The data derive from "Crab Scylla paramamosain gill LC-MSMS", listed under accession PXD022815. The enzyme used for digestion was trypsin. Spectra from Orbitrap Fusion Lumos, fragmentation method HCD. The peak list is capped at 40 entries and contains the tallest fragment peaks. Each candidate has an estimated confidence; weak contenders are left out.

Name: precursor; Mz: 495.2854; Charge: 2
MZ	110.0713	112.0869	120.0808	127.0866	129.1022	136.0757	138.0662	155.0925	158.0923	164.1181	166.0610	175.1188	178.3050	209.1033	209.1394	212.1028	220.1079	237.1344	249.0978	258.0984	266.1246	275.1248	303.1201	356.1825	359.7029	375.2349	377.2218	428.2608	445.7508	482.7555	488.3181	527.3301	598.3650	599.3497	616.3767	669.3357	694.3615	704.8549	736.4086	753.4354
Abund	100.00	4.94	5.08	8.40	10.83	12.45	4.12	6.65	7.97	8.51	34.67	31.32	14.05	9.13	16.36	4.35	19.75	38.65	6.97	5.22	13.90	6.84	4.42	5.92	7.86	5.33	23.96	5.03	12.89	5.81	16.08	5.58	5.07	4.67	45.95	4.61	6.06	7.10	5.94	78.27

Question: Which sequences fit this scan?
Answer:
1) VHHQLTVR (0.99)

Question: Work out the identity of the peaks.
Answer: 110.0713: imm(H) | 112.0869: imm(R-NH3) | 158.0923: y1-NH3 | 175.1188: y1 | 209.1394: a2 | 237.1344: b2 | 266.1246: int. HQ | 275.1248: int. HH | 356.1825: b3-H2O | 375.2349: y3 | 377.2218: y6++ | 445.7508: y7++ | 488.3181: y4 | 598.3650: y5-H2O | 599.3497: y5-NH3 | 616.3767: y5 | 736.4086: y6-NH3 | 753.4354: y6

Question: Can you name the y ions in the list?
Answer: y1, y3, y4, y5, y6 and y7.

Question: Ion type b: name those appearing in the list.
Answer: b2.